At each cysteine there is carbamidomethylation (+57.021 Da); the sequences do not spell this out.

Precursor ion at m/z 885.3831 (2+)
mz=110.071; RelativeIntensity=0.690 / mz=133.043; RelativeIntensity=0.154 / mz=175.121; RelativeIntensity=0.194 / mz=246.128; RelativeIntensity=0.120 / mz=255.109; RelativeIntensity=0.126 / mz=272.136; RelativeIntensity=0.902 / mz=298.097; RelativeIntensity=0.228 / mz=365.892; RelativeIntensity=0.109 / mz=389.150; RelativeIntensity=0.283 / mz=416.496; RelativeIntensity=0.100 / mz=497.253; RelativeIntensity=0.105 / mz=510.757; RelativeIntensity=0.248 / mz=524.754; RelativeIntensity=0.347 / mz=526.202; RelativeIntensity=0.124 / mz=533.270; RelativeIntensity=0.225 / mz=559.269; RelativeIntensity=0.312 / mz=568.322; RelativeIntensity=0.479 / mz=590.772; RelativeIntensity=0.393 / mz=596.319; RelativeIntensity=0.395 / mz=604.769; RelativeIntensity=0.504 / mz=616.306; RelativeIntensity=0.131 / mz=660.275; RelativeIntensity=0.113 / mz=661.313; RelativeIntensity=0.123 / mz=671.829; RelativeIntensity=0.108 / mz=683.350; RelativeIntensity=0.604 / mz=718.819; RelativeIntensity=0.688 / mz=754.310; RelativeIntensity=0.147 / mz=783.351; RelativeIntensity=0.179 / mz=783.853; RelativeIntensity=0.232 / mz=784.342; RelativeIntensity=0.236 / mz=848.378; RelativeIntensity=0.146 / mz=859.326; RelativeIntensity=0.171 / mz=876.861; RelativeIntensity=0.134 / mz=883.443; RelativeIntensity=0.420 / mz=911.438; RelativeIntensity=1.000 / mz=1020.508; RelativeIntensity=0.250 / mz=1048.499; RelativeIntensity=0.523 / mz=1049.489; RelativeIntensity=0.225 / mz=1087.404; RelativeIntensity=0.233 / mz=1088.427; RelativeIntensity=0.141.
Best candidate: RDPQVSPMHCLDEEG, 0.99
Modifications: only the fixed ones
Theoretical neutral mass: 1768.7509 Da
Explained intensity: 74%
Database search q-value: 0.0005
Source protein: Collagen alpha-1(XVIII) chain (COL18A1, P39060)
Stretches of unproven order: R1-D2, P3-Q4, P7-M8, E14-G15
Annotation: imm H (110.07) | imm C(cam) (133.04) | b2-NH3+ (255.11) | b2+ (272.14) | internal HC (298.10) | internal CLD (389.15) | b4+ (497.25) | b9++ (524.75) | a5+ (568.32) | b5+ (596.32) | b10++ (604.77) | b11++ (661.31) | b6+ (683.35) | b12++ (718.82) | b13++ (783.35) | b13++ iso1 (783.85) | y7+ (859.33) | prec-NH3++ (876.86) | a8+ (883.44) | b8+ (911.44) | a9+ (1020.51) | b9+ (1048.50) | y9+ (1087.40)

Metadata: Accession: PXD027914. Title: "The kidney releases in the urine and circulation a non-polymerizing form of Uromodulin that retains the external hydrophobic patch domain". The biological material was derived from Homo sapiens. Experimental condition: material: urine; method: Orbitrap Exploris 480, FAIMS 3 compensation voltages, 180 min gradient. Protease used: trypsin. The technique used to fragment the peptides was HCD.